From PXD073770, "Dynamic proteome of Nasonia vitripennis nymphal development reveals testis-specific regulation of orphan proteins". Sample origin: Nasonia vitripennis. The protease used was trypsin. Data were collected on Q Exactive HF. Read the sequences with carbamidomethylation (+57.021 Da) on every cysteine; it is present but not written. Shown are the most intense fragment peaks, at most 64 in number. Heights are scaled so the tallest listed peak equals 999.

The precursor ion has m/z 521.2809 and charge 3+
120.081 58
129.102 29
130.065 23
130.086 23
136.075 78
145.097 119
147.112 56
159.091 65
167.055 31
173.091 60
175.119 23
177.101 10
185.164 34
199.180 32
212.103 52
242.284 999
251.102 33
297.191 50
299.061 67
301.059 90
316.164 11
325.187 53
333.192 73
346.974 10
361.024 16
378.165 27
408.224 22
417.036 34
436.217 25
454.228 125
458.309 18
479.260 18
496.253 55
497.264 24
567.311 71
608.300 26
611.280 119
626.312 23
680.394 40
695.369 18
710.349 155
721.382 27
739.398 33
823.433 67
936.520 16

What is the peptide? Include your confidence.
TAPGGLELLVDYWK (very high)

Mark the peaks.
- 147.112: y1
- 333.192: y2
- 496.253: y3
- 611.280: y4
- 710.349: y5
- 823.433: y6
- 936.520: y7
- 695.369: y12++
- 173.091: b2
- 497.264: b6
- 626.312: b7
- 739.398: b8
- 129.102: y1-H2O
- 130.086: y1-NH3
- 316.164: y2-NH3
- 479.260: b6-H2O
- 608.300: b7-H2O
- 721.382: b8-H2O
- 145.097: a2
- 212.103: internal-PGG
- 325.187: internal-PGGL
- 378.165: internal-VDY
- 454.228: internal-PGGLE
- 567.311: internal-PGGLEL
- 136.075: immonium Y
- 159.091: immonium W

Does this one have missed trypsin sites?
None present.

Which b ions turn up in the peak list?
b2, b6, b7 and b8.

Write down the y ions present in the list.
y1, y2, y3, y4, y5, y6, y7 and y12.